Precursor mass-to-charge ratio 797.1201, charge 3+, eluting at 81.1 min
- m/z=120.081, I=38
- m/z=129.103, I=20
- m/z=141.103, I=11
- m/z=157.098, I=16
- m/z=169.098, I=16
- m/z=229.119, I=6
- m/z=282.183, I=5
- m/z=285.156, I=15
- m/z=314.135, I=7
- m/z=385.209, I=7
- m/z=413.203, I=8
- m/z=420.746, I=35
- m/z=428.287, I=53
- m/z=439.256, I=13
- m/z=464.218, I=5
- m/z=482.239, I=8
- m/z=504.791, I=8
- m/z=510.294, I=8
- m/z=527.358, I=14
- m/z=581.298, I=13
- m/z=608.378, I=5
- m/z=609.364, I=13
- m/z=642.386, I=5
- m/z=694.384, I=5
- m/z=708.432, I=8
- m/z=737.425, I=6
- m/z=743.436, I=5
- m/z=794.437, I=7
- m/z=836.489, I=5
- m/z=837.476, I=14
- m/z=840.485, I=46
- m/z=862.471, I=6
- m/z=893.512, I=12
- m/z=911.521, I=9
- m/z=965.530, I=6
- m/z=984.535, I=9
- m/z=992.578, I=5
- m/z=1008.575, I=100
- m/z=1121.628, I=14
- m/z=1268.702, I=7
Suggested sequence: GVQPLLDAVVEFLPAPTDVPAIK, high
Formula: C112H181N25O32
Bond coverage: 15 of 22
Source protein: Elongation factor G (fusA, Q57CQ5)
Organism: Brucella abortus
Neutral mass: 2388.338 Da
Fragment matches: 428.287 y4, 527.358 y5, 642.386 y6, 743.436 y7, 840.485 y8, 420.746 y8++, 911.521 y9, 1008.575 y10, 504.791 y10++, 157.098 b2, 285.156 b3, 608.378 b6, 794.437 b8, 893.512 b9, 992.578 b10, 1121.628 b11, 1268.702 b12, 129.103 a2, 141.103 internal PA-CO, 169.098 internal PA, 229.119 internal LD, 282.183 internal LPA, 314.135 internal PTD, 385.209 internal DAVV, 413.203 internal PTDV, 439.256 internal PLLD, 510.294 internal PLLDA, 581.298 internal PAPTDV, 609.364 internal PLLDAV, 120.081 imm. F

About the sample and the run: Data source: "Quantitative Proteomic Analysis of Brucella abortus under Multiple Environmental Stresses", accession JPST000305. Origin (species): Brucella abortus. Sample details: strain: 104-M; material: cells. The peptides come from proteins digested with trypsin. MS used: Q Exactive.